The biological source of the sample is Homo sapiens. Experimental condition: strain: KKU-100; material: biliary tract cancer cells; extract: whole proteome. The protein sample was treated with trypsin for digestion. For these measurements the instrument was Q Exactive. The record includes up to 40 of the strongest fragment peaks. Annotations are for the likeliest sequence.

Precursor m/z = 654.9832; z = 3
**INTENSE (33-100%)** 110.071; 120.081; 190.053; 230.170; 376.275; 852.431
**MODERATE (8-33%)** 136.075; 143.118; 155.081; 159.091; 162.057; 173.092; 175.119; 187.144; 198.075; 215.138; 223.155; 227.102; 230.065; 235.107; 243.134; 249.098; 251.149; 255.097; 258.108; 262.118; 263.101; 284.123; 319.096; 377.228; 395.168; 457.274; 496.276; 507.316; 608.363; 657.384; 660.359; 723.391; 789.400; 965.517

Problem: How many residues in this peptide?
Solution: Length: 14 residues.

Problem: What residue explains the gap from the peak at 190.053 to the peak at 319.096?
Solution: Difference 129.043, in line with glutamate (E) (residue mass 129.043).

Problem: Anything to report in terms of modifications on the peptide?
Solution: Yes, the peptide bears acetylation on the N-terminus, oxidation on M1 and a TMT 6/10/11-plex tag on K14.

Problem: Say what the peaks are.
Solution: Imm-H = 110.071; internal-AT-18 = 155.081; a1 = 162.057; internal-AT = 173.092; internal-TL-28 = 187.144; b1 = 190.053; internal-TL = 215.138; internal-HL-28 = 223.155; tag ion = 230.170; internal-LE = 243.134; internal-HL = 251.149; b2-64 = 255.097; internal-EQ = 258.108; b2 = 319.096; y1 = 376.275; internal-EQH = 395.168; y2 = 507.316; y3 = 608.363; y4 = 723.391; y5 = 852.431; y6 = 965.517

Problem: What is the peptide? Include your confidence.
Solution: [Acetyl]-M[Oxidation]EATLEQHLEDTMK[TMT6plex] - very strong, 99%

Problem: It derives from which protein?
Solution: Ragulator complex protein LAMTOR5 (LAMTOR5, O43504), residues 1 to 14.